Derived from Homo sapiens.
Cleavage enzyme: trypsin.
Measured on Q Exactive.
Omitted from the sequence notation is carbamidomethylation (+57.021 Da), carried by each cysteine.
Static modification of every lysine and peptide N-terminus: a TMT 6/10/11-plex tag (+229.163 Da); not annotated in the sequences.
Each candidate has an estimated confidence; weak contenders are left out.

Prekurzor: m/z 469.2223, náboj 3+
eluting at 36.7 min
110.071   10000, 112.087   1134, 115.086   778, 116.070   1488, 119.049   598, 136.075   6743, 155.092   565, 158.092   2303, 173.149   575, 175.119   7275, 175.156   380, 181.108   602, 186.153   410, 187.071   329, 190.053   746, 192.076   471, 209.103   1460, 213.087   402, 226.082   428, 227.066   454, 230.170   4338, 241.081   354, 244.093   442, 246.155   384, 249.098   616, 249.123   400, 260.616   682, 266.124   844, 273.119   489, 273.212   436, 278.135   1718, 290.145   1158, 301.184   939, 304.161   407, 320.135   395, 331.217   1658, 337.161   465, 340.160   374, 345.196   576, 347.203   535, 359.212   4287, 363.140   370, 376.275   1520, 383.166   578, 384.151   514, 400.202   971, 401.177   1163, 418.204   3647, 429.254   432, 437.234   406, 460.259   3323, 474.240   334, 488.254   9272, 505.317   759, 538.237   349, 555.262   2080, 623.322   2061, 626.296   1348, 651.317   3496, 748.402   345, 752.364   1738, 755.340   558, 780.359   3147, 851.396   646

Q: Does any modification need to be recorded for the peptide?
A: Modifications to report: none.

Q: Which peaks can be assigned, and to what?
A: 110.071: Imm-H, 112.087: Imm-R-17, 136.075: Imm-Y, 158.092: y1-17, 175.119: y1, 181.108: internal AH-28, 209.103: internal AH, 230.170: whole tag, 244.093: internal QD, 266.124: internal HQ, 273.119: y2-17, 278.135: y4^2, 290.145: y2, 331.217: a1, 337.161: internal AHQ, 359.212: b1, 401.177: y3-17, 418.204: y3, 460.259: a2, 488.254: b2, 538.237: y4-17, 555.262: y4, 623.322: a3, 626.296: y5, 651.317: b3, 752.364: a4, 755.340: y6, 780.359: b4, 851.396: b5

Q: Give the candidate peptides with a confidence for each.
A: EEYEAHQDR
Confidence: 99%
Competing matches: n/a

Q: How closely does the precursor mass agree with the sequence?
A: The calculated m/z equals 469.2230; accordingly, the error equals -1.6 ppm.